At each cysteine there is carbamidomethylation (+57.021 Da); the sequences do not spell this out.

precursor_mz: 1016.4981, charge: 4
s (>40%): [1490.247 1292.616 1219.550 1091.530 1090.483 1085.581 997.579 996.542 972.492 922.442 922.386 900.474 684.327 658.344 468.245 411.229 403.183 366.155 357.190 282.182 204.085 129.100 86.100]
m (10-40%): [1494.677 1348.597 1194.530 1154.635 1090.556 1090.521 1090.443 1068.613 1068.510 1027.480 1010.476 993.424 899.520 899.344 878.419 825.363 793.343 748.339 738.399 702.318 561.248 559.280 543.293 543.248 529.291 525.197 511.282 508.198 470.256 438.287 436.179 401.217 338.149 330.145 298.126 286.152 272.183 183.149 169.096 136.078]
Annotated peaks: {"401.217": "y3", "561.248": "y4", "825.363": "y6", "1090.521": "y9", "1219.550": "y10", "1348.597": "y11", "559.280": "b6", "658.344": "b7", "972.492": "b9", "1085.581": "b10", "286.152": "y2-H2O", "129.100": "a2", "282.182": "int IPA", "403.183": "int SSVE", "86.100": "L/I immonium", "136.078": "Y immonium"}
Peptide: GVSSVEVQWIPALLPSYCQFDKPLEEPAPTYCPER (confidence 90%)
Molecular formula: C184H276N44O56S2
Theoretical neutral mass: 4061.9543 Da
Precursor mass error: +2.2 ppm
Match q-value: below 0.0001
From protein: Probable ATP-dependent RNA helicase DHX37 (DHX37, Q8IY37)
Species: Homo sapiens
Measured neutral mass: 4061.963 Da
Residues the ladder does not order: G1-E6, Q8-W9, P11-L24, P27-P29, T30-Y31, P33-R35

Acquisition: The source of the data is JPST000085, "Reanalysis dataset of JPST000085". Organism: Homo sapiens. iPSC (585A1) protein digest analysed without prefractionation on a 2-m monolithic silica C18 capillary column, TripleTOF 5600; searched with ProteinPilot, X!Tandem and Comet against UniProt/Swiss-Prot human, 1% FDR. Conditions of this sample: strain: 585A1 induced pluripotent stem cell line; material: cells. Proteins were cut into peptides with trypsin. Measured on TripleTOF 5600.